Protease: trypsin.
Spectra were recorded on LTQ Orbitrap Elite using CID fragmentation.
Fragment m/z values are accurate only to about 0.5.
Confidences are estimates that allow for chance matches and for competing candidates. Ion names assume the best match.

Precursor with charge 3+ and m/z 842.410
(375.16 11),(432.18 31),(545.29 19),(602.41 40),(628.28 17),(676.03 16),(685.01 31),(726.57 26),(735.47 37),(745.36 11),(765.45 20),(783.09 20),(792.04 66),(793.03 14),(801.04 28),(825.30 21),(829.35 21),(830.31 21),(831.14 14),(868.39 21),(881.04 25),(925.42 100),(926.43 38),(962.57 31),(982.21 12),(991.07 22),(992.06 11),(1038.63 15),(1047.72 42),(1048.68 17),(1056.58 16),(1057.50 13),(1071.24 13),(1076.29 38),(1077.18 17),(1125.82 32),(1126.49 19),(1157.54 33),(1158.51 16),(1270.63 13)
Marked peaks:
m/z 925.42: y9
m/z 792.04: b15-H2O++
m/z 1047.72: b20++
m/z 602.41: y6
m/z 926.43: y9 isotope
m/z 1076.29: b21++
m/z 735.47: b14++
m/z 1157.54: y11
m/z 1125.82: b22++
m/z 685.01: b13++
m/z 432.18: y4
m/z 962.57: b18++
m/z 801.04: b15++
m/z 726.57: b14-H2O++
m/z 881.04: b17++
m/z 991.07: b19++
m/z 829.35: b16++
m/z 868.39: y8
m/z 765.45: y7
m/z 545.29: y5
m/z 628.28: b12++
m/z 1056.58: y10
m/z 676.03: b13-H2O++
m/z 1158.51: y11 isotope
m/z 1038.63: b20-H2O++
m/z 1057.50: y10 isotope
m/z 1270.63: y12
m/z 375.16: y3
Leading candidate: ASVQGEDGRNQILTMGCYGIGVTR
Posterior probability: 0.90
Elemental formula: C104H173N33O36S2; Explained intensity: 81%; Bond coverage: 11 of 23; Measured neutral mass: 2524.208 Da; Residues the ladder does not order: A1-I12, T23-R24